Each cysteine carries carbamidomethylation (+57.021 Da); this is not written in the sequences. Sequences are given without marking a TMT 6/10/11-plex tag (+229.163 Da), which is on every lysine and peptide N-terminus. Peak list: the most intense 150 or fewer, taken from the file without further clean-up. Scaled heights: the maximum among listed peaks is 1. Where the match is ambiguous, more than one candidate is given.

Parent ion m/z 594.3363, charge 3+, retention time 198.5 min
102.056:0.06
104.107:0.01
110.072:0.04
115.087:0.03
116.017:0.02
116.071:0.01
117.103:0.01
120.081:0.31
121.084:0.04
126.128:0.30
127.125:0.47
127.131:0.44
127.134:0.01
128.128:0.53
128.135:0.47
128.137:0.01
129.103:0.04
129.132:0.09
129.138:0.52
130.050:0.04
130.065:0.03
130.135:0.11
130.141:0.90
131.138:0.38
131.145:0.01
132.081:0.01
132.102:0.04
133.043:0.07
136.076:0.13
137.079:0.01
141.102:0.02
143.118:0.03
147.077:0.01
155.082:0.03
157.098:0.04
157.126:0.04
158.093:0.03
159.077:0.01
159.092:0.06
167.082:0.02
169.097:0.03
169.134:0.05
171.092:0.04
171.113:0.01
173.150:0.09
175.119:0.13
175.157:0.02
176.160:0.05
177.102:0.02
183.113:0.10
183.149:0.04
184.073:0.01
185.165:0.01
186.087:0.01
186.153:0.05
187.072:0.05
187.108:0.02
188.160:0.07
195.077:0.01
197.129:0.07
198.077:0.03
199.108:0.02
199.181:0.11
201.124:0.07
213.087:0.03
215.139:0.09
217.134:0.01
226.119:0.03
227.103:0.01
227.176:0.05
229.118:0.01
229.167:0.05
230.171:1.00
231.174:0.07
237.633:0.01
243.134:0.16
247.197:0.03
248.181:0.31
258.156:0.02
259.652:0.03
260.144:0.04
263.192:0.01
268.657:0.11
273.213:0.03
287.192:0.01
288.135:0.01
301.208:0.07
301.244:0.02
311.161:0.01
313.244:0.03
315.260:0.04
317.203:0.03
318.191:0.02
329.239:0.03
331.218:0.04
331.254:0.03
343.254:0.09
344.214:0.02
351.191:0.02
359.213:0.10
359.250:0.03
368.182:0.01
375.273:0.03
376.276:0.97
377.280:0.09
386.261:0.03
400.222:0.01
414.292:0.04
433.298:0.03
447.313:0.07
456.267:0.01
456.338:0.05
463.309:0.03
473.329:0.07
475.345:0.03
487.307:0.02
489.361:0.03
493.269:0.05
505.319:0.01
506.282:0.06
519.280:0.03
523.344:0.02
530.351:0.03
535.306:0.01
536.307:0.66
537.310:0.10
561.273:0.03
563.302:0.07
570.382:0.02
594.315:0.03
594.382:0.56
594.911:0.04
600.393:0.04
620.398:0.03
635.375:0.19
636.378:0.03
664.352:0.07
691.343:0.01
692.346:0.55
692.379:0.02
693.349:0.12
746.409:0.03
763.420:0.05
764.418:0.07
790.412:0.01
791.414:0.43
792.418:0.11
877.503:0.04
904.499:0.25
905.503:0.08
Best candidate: EFGEVLLEVCK, probability 99%
Modifications: only the fixed ones
Formula: C75[13C]8H135N15[15N]2O23S
Backbone bonds with an ion: 10 of 10
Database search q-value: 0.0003
Protein: Uncharacterized protein (EHUX00137_LOCUS34019, A0A7S3WT45)
Position in protein: 72-82
Measured neutral mass: 1779.987 Da
Residues the ladder does not order: none
Fragment ions: y1 (376.276), y2 (536.307), y2^2+ (268.657), y3 (635.375), y3^2+ (318.191), y4 (764.418), y5 (877.503), b1 (359.213), b2 (506.282), b3 (563.302), b4 (692.346), b5 (791.414), b6 (904.499), y1-NH3 (359.250), y2-NH3 (519.280), y2-NH3^2+ (260.144), y4-H2O (746.409), a1 (331.218), a3 (535.306), a4 (664.352), a5 (763.420), GE-CO internal (159.077), GE internal (187.072), LL-CO internal (199.181), EV-CO internal (201.124), LE-CO internal (215.139), LL internal (227.176), EV internal (229.118), LE internal (243.134), imm(E) (102.056), imm(F) (120.081), imm(C(cam)) (133.043), intact tag (230.171), tag reporter (126.128), tag reporter (127.125), tag reporter (127.131), tag reporter (127.134), tag reporter (128.128), tag reporter (128.135), tag reporter (128.137), tag reporter (129.132), tag reporter (129.138), tag reporter (130.135), tag reporter (130.141), tag reporter (131.138), tag reporter (131.145), imm(F) M+1 (121.084), intact tag M+1 (231.174), y1 M+1 (377.280), y2 M+1 (537.310), y3 M+1 (636.378), b4 M+1 (693.349), b5 M+1 (792.418), b6 M+1 (905.503)

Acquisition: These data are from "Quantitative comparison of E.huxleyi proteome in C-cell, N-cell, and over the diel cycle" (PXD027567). The origin of the sample is Emiliania huxleyi. Digested with trypsin. Run on Q Exactive HF, fragmented with HCD.